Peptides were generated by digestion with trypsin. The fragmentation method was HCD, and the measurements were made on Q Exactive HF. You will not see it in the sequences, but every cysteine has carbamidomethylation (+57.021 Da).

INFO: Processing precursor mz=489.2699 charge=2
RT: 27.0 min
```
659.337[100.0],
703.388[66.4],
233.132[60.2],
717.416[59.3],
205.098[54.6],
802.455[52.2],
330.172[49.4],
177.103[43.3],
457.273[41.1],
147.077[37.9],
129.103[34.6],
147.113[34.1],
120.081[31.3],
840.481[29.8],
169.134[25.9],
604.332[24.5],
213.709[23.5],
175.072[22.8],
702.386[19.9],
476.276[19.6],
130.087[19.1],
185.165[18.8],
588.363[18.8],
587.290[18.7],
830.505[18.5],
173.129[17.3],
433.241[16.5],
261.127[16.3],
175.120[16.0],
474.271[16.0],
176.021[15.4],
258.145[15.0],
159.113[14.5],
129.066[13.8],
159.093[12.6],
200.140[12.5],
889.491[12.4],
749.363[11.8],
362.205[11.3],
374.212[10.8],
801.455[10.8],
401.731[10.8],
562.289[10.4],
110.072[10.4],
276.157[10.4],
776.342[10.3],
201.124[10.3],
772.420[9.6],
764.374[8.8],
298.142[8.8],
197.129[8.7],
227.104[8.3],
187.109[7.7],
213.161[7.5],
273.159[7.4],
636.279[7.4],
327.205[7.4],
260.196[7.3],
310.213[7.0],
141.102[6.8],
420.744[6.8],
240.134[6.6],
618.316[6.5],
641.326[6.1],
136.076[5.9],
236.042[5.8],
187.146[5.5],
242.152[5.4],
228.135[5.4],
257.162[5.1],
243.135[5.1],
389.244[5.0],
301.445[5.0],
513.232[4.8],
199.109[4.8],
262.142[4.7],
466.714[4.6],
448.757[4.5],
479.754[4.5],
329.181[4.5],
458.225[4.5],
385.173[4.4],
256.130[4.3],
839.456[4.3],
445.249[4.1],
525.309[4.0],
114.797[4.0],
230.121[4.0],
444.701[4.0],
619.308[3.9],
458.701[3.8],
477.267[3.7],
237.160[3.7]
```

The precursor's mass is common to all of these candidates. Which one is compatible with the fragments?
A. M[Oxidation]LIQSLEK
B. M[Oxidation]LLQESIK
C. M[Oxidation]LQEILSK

The answer is A. The number of matched b and y ions is 10 for A, 8 for B and 4 for C.

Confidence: 99%
Peak labels: 147.113 = y1 +K; 276.157 = y2 +E; 389.244 = y3 +L; 476.276 = y4 +S; 604.332 = y5 +Q; 717.416 = y6 +I; 830.505 = y7 +L; 261.127 = b2 +M[Oxidation]L; 374.212 = b3 +I; 702.386 = b6 +QSL; 129.103 = y1-H2O; 130.087 = y1-NH3; 258.145 = y2-H2O; 197.129 = b2-CH4SO; 310.213 = b3-CH4SO; 233.132 = a2; 457.273 = precursor-CH4SO++; 329.181 = internal IQS; 458.225 = internal QSLE